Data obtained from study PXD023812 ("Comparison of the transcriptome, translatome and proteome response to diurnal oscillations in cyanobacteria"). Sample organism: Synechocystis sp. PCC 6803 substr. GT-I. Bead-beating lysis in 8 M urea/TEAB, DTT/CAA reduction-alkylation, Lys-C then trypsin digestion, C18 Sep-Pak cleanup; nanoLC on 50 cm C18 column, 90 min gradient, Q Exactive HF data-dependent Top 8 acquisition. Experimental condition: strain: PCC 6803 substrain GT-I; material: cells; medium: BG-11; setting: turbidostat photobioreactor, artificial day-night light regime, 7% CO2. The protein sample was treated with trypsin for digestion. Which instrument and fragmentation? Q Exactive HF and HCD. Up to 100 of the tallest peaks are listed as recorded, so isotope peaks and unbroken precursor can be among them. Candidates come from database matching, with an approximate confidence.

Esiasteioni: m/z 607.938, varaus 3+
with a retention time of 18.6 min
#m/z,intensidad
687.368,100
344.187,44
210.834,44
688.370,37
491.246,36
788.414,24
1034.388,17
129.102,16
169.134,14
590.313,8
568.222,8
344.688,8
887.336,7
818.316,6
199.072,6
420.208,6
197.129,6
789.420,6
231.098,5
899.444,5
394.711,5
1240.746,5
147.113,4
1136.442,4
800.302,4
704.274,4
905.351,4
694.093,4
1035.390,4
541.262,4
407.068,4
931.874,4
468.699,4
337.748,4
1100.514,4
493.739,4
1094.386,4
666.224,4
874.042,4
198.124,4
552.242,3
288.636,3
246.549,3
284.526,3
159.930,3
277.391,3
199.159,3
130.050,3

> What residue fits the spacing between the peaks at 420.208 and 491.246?
A difference of 71.038 is observed; it matches alanine (A), residue mass 71.037.

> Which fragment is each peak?
y1 +K at 147.113; y4 +SGE at 420.208; y5 +A at 491.246; y6 +V at 590.313; y7 +P at 687.368; y7(2+) at 344.187; y8 +T at 788.414; y8(2+) at 394.711; b6 at 704.274; b8 +GG at 818.316; b9 +S at 905.351; b10 +E at 1034.388; b11(2+) +T at 568.222; y1-H2O at 129.102; y9-H2O at 899.444; y10-H2O(2+) at 493.739; y12-H2O at 1100.514; b2-H2O at 198.124; b8-H2O at 800.302; b9-H2O at 887.336; internal PV-CO at 169.134; internal PV at 197.129; internal ET at 231.098; internal PVASGE at 541.262; y7(2+) 13C at 344.688; y7 13C at 688.370; y8 13C at 789.420; b10 13C at 1035.390

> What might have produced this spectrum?
SKDDEEGGSETPVASGEK, probability 99%

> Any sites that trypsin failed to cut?
1 in total, after K2.

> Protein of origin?
RNA-binding protein (slr0193, Q55765), residues 84 to 101.